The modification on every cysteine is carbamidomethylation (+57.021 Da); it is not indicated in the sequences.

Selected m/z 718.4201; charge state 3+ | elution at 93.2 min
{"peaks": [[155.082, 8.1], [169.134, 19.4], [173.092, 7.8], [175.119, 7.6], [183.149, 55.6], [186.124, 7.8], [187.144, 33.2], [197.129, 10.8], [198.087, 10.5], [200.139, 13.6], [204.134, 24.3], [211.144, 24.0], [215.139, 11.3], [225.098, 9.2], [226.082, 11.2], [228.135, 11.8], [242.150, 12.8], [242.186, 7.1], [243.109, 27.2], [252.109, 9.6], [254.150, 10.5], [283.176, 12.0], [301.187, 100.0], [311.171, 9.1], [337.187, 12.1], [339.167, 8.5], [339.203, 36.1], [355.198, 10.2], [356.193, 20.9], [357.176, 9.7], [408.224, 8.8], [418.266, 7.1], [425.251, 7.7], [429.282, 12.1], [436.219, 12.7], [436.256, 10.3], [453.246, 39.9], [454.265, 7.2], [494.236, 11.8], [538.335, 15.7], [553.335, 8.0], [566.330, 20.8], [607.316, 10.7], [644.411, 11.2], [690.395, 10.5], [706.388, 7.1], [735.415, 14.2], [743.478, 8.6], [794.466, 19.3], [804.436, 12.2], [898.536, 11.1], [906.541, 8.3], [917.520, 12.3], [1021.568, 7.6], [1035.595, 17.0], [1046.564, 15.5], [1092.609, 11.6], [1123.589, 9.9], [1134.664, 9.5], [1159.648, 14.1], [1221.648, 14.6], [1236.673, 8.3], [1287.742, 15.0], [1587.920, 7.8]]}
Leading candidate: PLQNIPVGTVVHNIELKPGK
Confidence: very high, 99%
Mods: none
Calculated monoisotopic mass: 2152.2368 Da
Matched intensity: 66%
Backbone bonds with an ion: 10 of 19
Protein's organism: Staphylococcus aureus
Peptide ends: one end was not made by the enzyme
Residues the ladder does not order: P1-L2, P6-V10, N13-L16, G19-K20
Explained peaks:
301.187 y3
183.149 a2
453.246 b4
339.203 b3
243.109 internal QN
204.134 y2
211.144 b2
356.193 internal LQN
566.330 b5
169.134 internal PV-CO
794.466 y15++
1035.595 y9
538.335 a5
200.139 internal NI-CO
242.150 internal LQ
436.219 b4-NH3
429.282 y4
283.176 y3-H2O
228.135 internal NI
494.236 internal HNIE
898.536 y8
197.129 internal PV
254.150 internal PVG
355.198 internal PVGT
357.176 internal NIE
252.109 internal HN
1134.664 y10
339.167 internal NIE-H2O
155.082 internal PG
553.335 internal PVGTVV
1587.920 y15
186.124 y2-H2O
425.251 a4
454.265 internal PVGTV
242.186 internal LK

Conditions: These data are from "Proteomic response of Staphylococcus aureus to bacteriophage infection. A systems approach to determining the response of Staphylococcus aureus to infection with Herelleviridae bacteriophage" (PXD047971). Sampled organism(s): Staphylococcus aureus. Experimental condition: strain: SA191REV (sequence type 239); material: cells; medium: LB. The digestion used trypsin. Acquisition instrument: Q Exactive HF.